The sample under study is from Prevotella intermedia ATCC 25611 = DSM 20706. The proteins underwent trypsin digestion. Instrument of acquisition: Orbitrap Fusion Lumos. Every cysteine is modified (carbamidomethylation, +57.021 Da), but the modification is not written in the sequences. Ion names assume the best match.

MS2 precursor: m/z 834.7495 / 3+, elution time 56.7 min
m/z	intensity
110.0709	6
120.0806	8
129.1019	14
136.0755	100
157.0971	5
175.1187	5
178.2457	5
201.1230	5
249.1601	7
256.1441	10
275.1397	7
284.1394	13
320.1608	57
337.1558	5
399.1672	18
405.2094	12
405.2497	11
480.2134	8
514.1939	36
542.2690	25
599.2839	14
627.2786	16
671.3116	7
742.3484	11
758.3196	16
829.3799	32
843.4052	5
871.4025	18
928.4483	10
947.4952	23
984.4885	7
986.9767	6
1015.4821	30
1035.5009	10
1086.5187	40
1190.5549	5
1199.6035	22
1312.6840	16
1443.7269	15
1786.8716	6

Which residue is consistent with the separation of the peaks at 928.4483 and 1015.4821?
Here the gap is 87.0338, a match for serine (S) with its residue mass of 87.0320.

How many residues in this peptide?
Residue count: 23.

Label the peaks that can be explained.
405.21 [y4], 542.27 [y5], 671.31 [y6], 742.35 [y7], 829.38 [y8], 928.45 [y9], 1015.48 [y10], 1086.52 [y11], 1199.60 [y12], 1312.68 [y13], 1443.73 [y14], 1786.87 [y17], 986.98 [y18(2+)], 1035.50 [y19(2+)], 157.10 [b2], 320.16 [b3], 1190.55 [b10], 129.10 [a2], 256.14 [PW-CO internal], 284.14 [PW internal], 399.17 [PWD internal], 514.19 [PWDD internal], 627.28 [PWDDI internal], 758.32 [PWDDIM internal], 110.07 [H immonium], 136.08 [Y immonium]

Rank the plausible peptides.
VGYLPWDDIMLLASVSAEHNGSK
Certainty: 0.99

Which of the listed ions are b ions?
b2, b3 and b10.

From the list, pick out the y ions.
y4, y5, y6, y7, y8, y9, y10, y11, y12, y13, y14, y17, y18 and y19.

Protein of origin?
Outer membrane protein beta-barrel domain-containing protein (CLI71_09920, A0A246ETQ6), residues 54 to 76 (not unique: other genes encoding it, 4).